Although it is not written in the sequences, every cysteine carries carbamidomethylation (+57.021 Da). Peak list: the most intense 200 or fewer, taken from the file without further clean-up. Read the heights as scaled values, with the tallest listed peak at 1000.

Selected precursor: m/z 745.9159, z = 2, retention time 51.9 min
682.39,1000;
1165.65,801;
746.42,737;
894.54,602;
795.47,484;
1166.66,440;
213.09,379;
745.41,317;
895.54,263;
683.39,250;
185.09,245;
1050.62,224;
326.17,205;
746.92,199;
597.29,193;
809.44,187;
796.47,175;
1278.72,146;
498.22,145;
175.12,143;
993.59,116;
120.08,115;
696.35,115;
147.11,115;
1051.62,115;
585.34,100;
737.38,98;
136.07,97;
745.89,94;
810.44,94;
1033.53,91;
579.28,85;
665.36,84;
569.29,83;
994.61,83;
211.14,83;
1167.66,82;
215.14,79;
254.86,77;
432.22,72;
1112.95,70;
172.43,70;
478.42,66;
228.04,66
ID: DPLN[Deamidated]GVVLPPALER (99%)
Modified residues: deamidation on N4; Chemical formula: C67H111N17O21; Calculated monoisotopic mass: 1489.8140 Da; Error: +2.1 ppm; Bonds covered: 9 of 13; Protein match: ATPase family AAA domain-containing protein 3 (atad-3, Q20748); Location: 310-323; Measured neutral mass: 1489.817 Da; Order not shown by the fragments: D1-P2, P10-E13
Labelled peaks: y1+ = 175.12, a2+ = 185.09, internal PL = 211.14, b2+ = 213.09, b3+ = 326.17, b5+ = 498.22, a6+ = 569.29, b6-H2O+ = 579.28, y5+ = 585.34, b6+ = 597.29, y6-NH3+ = 665.36, y6+ = 682.39, y6+ iso1 = 683.39, b7+ = 696.35, p-NH3++ = 737.38, y7+ = 795.47, y7+ iso1 = 796.47, b8+ = 809.44, b8+ iso1 = 810.44, y8+ = 894.54, y8+ iso1 = 895.54, y9+ = 993.59, y10+ = 1050.62, y10+ iso1 = 1051.62, y11+ = 1165.65, y11+ iso1 = 1166.66, y11+ iso2 = 1167.66, y12+ = 1278.72

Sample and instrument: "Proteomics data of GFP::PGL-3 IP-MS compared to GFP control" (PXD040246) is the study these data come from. Derived from Caenorhabditis elegans. Experimental condition: material: embryos; treatment: heat stress (26 °C); extract: GFP-Trap immunoprecipitation. The proteins were cleaved with trypsin. For these measurements the instrument was Orbitrap Exploris 480 and fragmentation was done by HCD.